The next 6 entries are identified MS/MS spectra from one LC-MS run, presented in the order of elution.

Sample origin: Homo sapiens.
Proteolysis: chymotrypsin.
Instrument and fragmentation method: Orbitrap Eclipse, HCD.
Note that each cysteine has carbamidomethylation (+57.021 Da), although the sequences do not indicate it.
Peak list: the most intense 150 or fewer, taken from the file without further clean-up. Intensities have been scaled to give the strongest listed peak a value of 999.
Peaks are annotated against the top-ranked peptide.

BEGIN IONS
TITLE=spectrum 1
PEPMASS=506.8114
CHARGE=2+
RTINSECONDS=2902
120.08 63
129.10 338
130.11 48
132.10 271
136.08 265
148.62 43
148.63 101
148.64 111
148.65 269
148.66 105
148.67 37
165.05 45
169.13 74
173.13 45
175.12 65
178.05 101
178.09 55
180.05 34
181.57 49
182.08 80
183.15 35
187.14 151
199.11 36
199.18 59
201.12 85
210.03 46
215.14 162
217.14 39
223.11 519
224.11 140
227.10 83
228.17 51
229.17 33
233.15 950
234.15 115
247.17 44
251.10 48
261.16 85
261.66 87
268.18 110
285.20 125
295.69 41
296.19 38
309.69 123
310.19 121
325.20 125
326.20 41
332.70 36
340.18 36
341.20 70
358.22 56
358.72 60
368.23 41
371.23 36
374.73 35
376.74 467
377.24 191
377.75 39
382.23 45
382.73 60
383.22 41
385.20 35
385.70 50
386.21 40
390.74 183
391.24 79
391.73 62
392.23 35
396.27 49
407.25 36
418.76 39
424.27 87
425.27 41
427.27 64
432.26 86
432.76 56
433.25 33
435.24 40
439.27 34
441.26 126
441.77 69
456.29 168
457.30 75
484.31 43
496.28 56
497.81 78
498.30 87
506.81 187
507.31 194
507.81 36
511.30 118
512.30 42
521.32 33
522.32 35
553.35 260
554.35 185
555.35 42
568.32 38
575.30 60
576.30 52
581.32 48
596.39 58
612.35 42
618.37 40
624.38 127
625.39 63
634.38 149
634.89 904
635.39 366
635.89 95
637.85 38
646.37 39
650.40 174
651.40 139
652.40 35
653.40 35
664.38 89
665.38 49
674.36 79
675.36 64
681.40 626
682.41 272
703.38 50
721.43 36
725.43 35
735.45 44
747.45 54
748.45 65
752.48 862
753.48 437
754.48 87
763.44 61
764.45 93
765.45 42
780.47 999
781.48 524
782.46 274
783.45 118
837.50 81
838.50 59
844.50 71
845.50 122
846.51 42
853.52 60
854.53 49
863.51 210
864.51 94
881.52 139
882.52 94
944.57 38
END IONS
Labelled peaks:
y1 +L	132.10
y2 +T	233.15
b2 +KR	285.20
b4 +PE	511.30
b5 +L	624.38
b6 +G	681.40
b6^2+	341.20
b7 +V	780.47
b7^2+	390.74
b8 +T	881.52
b8^2+	441.26
y2-18	215.14
y4-18	371.23
b2-17	268.18
b6-17	664.38
b6-17^2+	332.70
b7-17	763.44
b7-17^2+	382.23
b8-18	863.51
b8-18^2+	432.26
a5	596.39
a7	752.48
a8	853.52
precursor-18^2+	497.81
precursor^2+	506.81
internal-PELGV	496.28
y2 iso1	234.15
b7^2+ iso1	391.24
b8-18^2+ iso1	432.76
b8^2+ iso1	441.77
precursor^2+ iso1	507.31
precursor^2+ iso2	507.81
b4 iso1	512.30
b5 iso1	625.39
b6-17 iso1	665.38
b6 iso1	682.41
a7 iso1	753.48
a7 iso2	754.48
b7 iso1	781.48
a8 iso1	854.53
b8-18 iso1	864.51
b8 iso1	882.52
First choice: KRPELGVTL
Assignment confidence: confident, 99%
Molecular formula: C45H81N13O13; Monoisotopic mass: 1011.6077 Da

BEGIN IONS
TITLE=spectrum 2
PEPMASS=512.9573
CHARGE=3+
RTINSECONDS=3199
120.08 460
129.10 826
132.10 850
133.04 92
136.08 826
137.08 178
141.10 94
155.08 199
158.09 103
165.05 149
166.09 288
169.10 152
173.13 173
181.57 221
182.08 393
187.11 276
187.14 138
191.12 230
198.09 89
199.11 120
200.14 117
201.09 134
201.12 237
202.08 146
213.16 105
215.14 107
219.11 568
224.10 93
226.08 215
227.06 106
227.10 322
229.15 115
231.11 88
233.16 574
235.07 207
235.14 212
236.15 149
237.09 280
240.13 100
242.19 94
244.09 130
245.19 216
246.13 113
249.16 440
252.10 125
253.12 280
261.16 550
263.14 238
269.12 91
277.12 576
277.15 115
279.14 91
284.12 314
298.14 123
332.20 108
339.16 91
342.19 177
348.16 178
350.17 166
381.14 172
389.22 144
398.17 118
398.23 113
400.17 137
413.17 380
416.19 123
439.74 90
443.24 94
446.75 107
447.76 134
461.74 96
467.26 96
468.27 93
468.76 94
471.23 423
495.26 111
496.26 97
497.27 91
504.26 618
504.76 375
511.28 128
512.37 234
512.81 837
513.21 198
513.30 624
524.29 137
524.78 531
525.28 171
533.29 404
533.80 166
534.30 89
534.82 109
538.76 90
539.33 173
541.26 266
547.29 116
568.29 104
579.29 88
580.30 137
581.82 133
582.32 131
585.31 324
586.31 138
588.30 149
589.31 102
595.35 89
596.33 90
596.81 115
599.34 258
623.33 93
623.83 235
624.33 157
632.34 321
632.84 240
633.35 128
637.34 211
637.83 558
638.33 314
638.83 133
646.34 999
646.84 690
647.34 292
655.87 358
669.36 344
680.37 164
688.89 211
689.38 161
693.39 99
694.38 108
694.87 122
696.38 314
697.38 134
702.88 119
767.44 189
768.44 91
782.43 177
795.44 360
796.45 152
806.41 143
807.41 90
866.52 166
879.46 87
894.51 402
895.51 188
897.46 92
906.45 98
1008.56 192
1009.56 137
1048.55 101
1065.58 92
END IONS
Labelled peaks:
y1 +L	132.10
y2 +I	245.19
b3 +NAR	342.19
b4 +E	471.23
b6 +PK	696.38
b7 +V	795.44
b7^2+	398.23
b8 +V	894.51
b8^2+	447.76
b9 +N	1008.56
b10 +G	1065.58
b10^2+	533.29
b11^2+ +P	581.82
b12^2+ +E	646.34
b13^2+ +I	702.88
b7-18^2+	389.22
b10-17	1048.55
b10-18^2+	524.29
b10-17^2+	524.78
b12-18^2+	637.34
b12-17^2+	637.83
b13-17^2+	694.38
a2	158.09
a4	443.24
a8	866.52
internal-NGP	269.12
internal-GPE	284.12
internal-NGPE	398.17
b10-17^2+ iso1	525.28
b10^2+ iso1	533.80
b10^2+ iso2	534.30
b11^2+ iso1	582.32
b12-17^2+ iso1	638.33
b12-17^2+ iso2	638.83
b12^2+ iso1	646.84
b12^2+ iso2	647.34
b13-17^2+ iso1	694.87
b6 iso1	697.38
b7 iso1	796.45
b8 iso1	895.51
b9 iso1	1009.56
First choice: NAREPKVVNGPEIL via the M+1 peak
Assignment confidence: confident, 99%
Molecular formula: C67H114N20O21; Monoisotopic mass: 1534.8467 Da

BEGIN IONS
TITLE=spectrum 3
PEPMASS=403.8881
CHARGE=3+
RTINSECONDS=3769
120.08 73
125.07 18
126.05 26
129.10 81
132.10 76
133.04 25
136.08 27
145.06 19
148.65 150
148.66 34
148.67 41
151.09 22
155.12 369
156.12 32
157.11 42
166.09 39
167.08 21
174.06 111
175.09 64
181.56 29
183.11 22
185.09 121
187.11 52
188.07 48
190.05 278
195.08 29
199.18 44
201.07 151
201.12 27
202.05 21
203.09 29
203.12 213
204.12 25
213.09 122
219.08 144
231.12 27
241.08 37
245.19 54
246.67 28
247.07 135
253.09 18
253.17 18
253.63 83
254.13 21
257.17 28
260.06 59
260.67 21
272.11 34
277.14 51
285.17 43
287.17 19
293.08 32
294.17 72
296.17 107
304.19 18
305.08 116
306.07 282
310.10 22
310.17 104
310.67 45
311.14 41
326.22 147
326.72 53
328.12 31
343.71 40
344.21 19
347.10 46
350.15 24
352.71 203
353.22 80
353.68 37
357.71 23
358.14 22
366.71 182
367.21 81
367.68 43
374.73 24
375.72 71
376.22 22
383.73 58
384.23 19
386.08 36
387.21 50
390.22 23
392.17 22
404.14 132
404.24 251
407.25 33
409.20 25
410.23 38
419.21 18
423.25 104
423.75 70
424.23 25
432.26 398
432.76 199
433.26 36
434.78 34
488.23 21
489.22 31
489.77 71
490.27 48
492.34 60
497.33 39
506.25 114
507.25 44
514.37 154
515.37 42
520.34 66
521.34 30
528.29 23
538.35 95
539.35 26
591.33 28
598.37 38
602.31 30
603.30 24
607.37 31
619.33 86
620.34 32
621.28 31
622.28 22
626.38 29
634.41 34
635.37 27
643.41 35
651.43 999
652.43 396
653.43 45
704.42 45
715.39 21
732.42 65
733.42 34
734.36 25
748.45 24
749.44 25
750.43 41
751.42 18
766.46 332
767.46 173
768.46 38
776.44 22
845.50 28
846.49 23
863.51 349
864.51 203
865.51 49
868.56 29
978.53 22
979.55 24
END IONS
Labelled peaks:
y1 +L	132.10
y2 +L	245.19
y4 +RL	514.37
y5 +H	651.43
y5^2+	326.22
y6 +D	766.46
y6^2+	383.73
y7 +P	863.51
y7^2+	432.26
y8 +D	978.53
y8^2+	489.77
b2 +VM	231.12
y5-17	634.41
y6-18	748.45
y6-18^2+	374.73
y7-18	845.50
y7-17	846.49
y7-18^2+	423.25
a2	203.12
internal-DPD	328.12
internal-PDH	350.15
internal-HRL	407.25
internal-DHR	409.20
internal-PDHR	506.25
internal-HRLL	520.34
internal-PDHRL	619.33
a2 iso1	204.12
y5^2+ iso1	326.72
y6^2+ iso1	384.23
y7-18^2+ iso1	423.75
y7^2+ iso1	432.76
y8^2+ iso1	490.27
internal-PDHR iso1	507.25
y4 iso1	515.37
internal-HRLL iso1	521.34
internal-PDHRL iso1	620.34
y5 iso1	652.43
y5 iso2	653.43
y6 iso1	767.46
y6 iso2	768.46
y7 iso1	864.51
y7 iso2	865.51
First choice: VMDPDHRLLL via the M+1 peak
Assignment confidence: confident, 99%
Molecular formula: C53H89N15O15S; Monoisotopic mass: 1207.6383 Da

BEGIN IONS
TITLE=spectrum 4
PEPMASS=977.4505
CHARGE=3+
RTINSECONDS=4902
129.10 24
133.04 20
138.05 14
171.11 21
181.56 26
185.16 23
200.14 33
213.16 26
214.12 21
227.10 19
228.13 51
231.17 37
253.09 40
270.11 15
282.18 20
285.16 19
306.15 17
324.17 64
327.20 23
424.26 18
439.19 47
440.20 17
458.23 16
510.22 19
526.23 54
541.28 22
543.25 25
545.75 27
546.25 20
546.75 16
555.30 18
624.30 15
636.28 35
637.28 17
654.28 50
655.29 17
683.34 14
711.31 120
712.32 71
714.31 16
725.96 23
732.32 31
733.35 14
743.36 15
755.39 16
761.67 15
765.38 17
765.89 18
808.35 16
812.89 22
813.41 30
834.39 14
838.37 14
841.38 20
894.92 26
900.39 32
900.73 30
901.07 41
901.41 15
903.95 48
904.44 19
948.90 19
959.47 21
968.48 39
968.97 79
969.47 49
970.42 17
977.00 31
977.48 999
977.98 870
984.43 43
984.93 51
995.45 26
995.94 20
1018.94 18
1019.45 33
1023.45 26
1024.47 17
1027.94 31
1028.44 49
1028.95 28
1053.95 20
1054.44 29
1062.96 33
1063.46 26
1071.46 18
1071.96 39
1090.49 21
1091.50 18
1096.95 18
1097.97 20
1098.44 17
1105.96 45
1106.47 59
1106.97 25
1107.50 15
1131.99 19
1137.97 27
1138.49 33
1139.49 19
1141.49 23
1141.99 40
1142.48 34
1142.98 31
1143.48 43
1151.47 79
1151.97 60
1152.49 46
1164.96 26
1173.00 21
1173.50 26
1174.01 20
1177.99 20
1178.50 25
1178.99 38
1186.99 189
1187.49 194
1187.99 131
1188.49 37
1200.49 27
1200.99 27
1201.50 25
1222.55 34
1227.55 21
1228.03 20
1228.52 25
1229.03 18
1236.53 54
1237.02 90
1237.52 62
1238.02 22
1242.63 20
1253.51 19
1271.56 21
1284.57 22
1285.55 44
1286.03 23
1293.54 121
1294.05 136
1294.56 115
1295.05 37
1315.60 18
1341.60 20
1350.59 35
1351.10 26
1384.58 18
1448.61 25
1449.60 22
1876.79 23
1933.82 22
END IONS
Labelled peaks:
y2 +VL	231.17
b3 +SVH	324.17
b4 +D	439.19
b5 +S	526.23
b6 +Q	654.28
b7 +G	711.31
b8 +P	808.35
b10 +PN	1019.45
b10^2+	510.22
b11 +A	1090.49
b11^2+	545.75
b14 +NED	1448.61
b17^2+ +YRE	948.90
b18^2+ +A	984.43
b19^2+ +S	1027.94
b20^2+ +S	1071.46
b21^2+ +C	1151.47
b22^2+ +A	1186.99
b23^2+ +V	1236.53
b24^2+ +N	1293.54
y2-18	213.16
b3-18	306.15
b6-18	636.28
b19-18^2+	1018.94
b20-17^2+	1062.96
b22-18^2+	1177.99
b23-17^2+	1228.03
internal-AVN	285.16
internal-VNL	327.20
Imm-C(cam)	133.04
b11^2+ iso1	546.25
b11^2+ iso2	546.75
b6-18 iso1	637.28
b18^2+ iso1	984.93
b19^2+ iso1	1028.44
b19^2+ iso2	1028.95
b20-17^2+ iso1	1063.46
b20^2+ iso1	1071.96
b11 iso1	1091.50
b21^2+ iso1	1151.97
b22^2+ iso1	1187.49
b22^2+ iso2	1187.99
b22^2+ iso3	1188.49
b23^2+ iso1	1237.02
b23^2+ iso2	1237.52
b23^2+ iso3	1238.02
b24^2+ iso1	1294.05
b24^2+ iso2	1294.56
b24^2+ iso3	1295.05
First choice: SVHDSQGPPNANEDYREASSCAVNLVL via the M+1 peak
Assignment confidence: confident, 99%
Molecular formula: C121H189N37O46S; Monoisotopic mass: 2928.3308 Da

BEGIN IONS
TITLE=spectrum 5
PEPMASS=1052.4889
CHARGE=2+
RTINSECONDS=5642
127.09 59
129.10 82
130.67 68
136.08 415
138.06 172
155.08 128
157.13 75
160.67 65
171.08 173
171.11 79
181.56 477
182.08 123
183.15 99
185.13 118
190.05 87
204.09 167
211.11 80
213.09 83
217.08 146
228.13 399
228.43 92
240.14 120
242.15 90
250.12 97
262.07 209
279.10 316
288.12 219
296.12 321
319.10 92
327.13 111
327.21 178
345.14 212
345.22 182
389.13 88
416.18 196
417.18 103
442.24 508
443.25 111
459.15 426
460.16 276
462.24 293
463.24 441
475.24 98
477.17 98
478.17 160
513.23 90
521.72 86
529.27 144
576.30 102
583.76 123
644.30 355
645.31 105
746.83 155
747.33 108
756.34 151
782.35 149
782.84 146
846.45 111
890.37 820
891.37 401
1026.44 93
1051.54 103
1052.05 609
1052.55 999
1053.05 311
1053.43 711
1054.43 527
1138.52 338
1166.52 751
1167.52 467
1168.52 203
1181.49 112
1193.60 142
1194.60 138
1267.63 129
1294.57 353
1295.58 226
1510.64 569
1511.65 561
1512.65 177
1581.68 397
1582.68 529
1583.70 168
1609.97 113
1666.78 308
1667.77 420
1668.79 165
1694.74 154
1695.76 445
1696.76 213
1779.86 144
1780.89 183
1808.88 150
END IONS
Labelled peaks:
y1 +Y	182.08
y2 +N	296.12
b2 +GL	171.11
b3 +R	327.21
b4 +D	442.24
b5 +S	529.27
b6 +D	644.30
b8 +MD	890.37
b10 +YI	1166.52
b10^2+	583.76
b11 +Q	1294.57
b13 +TD	1510.64
b14 +A	1581.68
b15 +I	1694.74
y2-17	279.10
y5-17	576.30
b13-18^2+	746.83
b14-18^2+	782.35
b14-17^2+	782.84
a10	1138.52
internal-TDA	288.12
internal-QTD-18	327.13
internal-QTD	345.14
internal-QTDA	416.18
Imm-Y	136.08
internal-QTDA iso1	417.18
b4 iso1	443.25
b6 iso1	645.31
b13-18^2+ iso1	747.33
b8 iso1	891.37
b10 iso1	1167.52
b10 iso2	1168.52
b13 iso1	1511.65
b13 iso2	1512.65
b14 iso1	1582.68
b15 iso1	1695.76
b15 iso2	1696.76
First choice: GLRDSDMDYIQTDAIINY via the M+1 peak
Assignment confidence: confident, 99%
Molecular formula: C90H139N23O33S; Monoisotopic mass: 2101.9626 Da

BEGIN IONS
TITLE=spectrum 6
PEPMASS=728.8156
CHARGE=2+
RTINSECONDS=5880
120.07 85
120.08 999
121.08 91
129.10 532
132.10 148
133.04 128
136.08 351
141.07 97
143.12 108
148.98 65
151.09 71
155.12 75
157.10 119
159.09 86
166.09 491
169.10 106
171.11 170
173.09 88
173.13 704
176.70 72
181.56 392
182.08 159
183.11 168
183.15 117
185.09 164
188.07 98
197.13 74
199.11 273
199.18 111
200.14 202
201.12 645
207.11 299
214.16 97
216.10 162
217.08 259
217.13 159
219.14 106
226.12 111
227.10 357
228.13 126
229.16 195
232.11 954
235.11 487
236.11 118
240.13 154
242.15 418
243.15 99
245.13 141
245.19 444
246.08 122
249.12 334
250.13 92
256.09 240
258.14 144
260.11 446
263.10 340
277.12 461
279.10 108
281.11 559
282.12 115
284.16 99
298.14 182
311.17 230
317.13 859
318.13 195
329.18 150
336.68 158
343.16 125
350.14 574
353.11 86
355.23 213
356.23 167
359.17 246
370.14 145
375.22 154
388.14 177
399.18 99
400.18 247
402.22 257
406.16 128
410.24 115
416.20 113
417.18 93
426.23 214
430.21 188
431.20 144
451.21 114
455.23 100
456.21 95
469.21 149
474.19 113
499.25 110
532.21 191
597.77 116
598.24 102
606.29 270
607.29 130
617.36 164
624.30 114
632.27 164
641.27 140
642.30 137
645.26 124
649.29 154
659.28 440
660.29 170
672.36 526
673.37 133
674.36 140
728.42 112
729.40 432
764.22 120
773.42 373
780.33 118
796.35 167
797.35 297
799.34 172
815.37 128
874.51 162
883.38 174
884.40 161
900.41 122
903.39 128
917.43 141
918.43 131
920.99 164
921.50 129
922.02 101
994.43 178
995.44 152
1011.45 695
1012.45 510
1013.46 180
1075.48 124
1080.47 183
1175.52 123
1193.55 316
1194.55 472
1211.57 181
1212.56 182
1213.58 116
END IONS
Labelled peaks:
y1 +F	166.09
y2 +D	281.11
y7	797.35
b2 +CV	260.11
b3 +G	317.13
b4 +I	430.21
b7 +GGD	659.28
b9 +PF	903.39
b12 +NGT	1175.52
y2-18	263.10
b7-18	641.27
a1	133.04
a2	232.11
a4	402.22
internal-GIG	228.13
internal-IGGD	343.16
internal-PFN	359.17
internal-NGTD	388.14
internal-GDPF	417.18
internal-PFNGTD	632.27
Imm-F	120.08
Imm-F iso1	121.08
y2 iso1	282.12
b3 iso1	318.13
b7 iso1	660.29
First choice: CVGIGGDPFNGTDF via the M+1 peak
Assignment confidence: confident, 99%
Molecular formula: C63H90N16O22S; Monoisotopic mass: 1454.6136 Da